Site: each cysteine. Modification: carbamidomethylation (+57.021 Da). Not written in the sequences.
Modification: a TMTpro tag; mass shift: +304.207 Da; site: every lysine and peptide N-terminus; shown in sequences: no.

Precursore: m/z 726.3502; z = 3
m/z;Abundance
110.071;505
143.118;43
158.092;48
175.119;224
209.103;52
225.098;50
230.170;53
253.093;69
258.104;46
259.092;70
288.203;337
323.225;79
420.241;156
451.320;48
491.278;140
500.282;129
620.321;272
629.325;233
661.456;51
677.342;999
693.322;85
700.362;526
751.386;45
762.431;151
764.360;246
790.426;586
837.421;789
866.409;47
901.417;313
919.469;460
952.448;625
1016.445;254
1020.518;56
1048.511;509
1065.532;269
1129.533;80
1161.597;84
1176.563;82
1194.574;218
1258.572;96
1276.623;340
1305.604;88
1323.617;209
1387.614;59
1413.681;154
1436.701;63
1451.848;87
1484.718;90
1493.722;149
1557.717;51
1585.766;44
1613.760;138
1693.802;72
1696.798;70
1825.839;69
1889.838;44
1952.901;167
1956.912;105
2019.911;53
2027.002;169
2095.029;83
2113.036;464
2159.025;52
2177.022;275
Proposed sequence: DAEGLEEIDHAEM[Oxidation]ELR (prob. 0.99)
Molecular formula: C84[13C]7H146N22[15N]2O35S
Calculated mass: 2176.0279 Da
Precursor error: +0.4 ppm
Intensity explained: 86%
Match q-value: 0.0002
Protein's organism: Rattus norvegicus
Peak assignments:
110.071 imm H
158.092 y1-NH3
175.119 y1
209.103 int HA
225.098 int DH-CO
253.093 int DH
259.092 int EE
288.203 y2
420.241 b1
491.278 b2
500.282 y4-CH4SO
620.321 b3
629.325 y5-CH4SO
677.342 b4
693.322 y5
700.362 y6-CH4SO
762.431 a5
764.360 y6
790.426 b5
837.421 y7-CH4SO
901.417 y7
919.469 b6
952.448 y8-CH4SO
1016.445 y8
1020.518 a7
1048.511 b7
1065.532 y9-CH4SO
1129.533 y9
1161.597 b8
1194.574 y10-CH4SO
1258.572 y10
1276.623 b9
1323.617 y11-CH4SO
1387.614 y11
1413.681 b10
1436.701 y12-CH4SO
1484.718 b11
1493.722 y13-CH4SO
1557.717 y13
1585.766 a12
1613.760 b12
1693.802 y15-CH4SO
1696.798 b13-CH4SO
1825.839 b14-CH4SO
1889.838 b14
2177.022 precursor

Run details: The sample was prepared from Rattus norvegicus. Experimental condition: material: hippocampus; time: aged (70 weeks old at start); tmt mix: ethanol gavage and water gavage rats; fraction: 20. Cleavage enzyme: trypsin. The spectra were recorded on Q Exactive HF.